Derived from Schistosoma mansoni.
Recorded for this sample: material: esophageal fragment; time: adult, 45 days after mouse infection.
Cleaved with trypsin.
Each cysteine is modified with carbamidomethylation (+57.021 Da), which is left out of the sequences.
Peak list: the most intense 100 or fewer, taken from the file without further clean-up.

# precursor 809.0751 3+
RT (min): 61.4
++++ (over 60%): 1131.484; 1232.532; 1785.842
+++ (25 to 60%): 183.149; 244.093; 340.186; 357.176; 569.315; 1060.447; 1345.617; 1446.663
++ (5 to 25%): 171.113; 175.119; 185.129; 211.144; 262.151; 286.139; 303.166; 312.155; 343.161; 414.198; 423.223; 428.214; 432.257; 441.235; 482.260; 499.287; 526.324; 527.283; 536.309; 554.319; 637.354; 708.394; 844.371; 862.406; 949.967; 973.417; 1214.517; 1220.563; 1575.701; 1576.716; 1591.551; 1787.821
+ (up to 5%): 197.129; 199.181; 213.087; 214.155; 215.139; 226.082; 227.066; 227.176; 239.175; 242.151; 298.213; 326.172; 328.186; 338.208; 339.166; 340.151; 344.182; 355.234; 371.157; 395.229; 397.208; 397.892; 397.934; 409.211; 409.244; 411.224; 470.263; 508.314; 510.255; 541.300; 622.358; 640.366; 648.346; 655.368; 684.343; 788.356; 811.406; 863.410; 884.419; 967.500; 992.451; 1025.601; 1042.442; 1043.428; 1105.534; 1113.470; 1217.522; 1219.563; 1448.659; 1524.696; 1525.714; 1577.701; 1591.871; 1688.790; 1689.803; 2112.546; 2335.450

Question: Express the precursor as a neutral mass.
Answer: The calculation (m/z − 1.00728) × 3 returns 2424.203 Da.

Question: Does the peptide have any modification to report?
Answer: Modifications to report: none.

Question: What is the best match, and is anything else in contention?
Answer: {"AVDQLIPLETLTASECDHGISR": "99%"}

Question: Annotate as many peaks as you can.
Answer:
| m/z | ion |
|---|---|
| 1232.532 | y11 |
| 1785.842 | y16 |
| 1131.484 | y10 |
| 1060.447 | y9 |
| 569.315 | y5 |
| 244.093 | int. DQ |
| 1446.663 | y13 |
| 357.176 | int. DQL |
| 1345.617 | y12 |
| 340.186 | int. PLE |
| 183.149 | int. IP-CO |
| 527.283 | b5 |
| 211.144 | int. IP |
| 171.113 | b2 |
| 844.371 | y7 |
| 973.417 | y8 |
| 441.235 | int. PLET |
| 1575.701 | y14 |
| 414.198 | b4 |
| 554.319 | int. PLETL |
| 432.257 | y4 |
| 286.139 | b3 |
| 1576.716 | y14 M+1 |
| 499.287 | a5 |
| 949.967 | y17^2 |
| 262.151 | y2 |
| 175.119 | y1 |
| 1214.517 | y11-H2O |
| 343.161 | int. VDQ |
| 640.366 | b6 |
| 884.419 | y16-H2O^2 |
| 470.263 | int. DQLI |
| 684.343 | y6 |
| 242.151 | int. QL |
| 214.155 | int. QL-CO |
| 326.172 | int. LET-H2O |
| 788.356 | y14^2 |
| 1113.470 | y10-H2O |
| 1043.428 | y9-NH3 |
| 197.129 | int. TL-H2O |
| 199.181 | int. LI-CO |
| 1688.790 | y15 |
| 1689.803 | y15 M+1 |
| 1042.442 | y9-H2O |
| 655.368 | int. PLETLT |
| 622.358 | b6-H2O |
| 510.255 | b5-NH3 |
| 344.182 | int. LET |
| 355.234 | int. QLI |
| 215.139 | int. TL |
| 227.176 | int. LI |

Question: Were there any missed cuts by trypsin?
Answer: No missed sites.

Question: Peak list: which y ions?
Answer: y1, y2, y4, y5, y6, y7, y8, y9, y10, y11, y12, y13, y14, y15, y16 and y17.

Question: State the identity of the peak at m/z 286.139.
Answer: The ion observed at m/z 286.139 is b3. It represents the first 3 residues (AVD), charge 1+.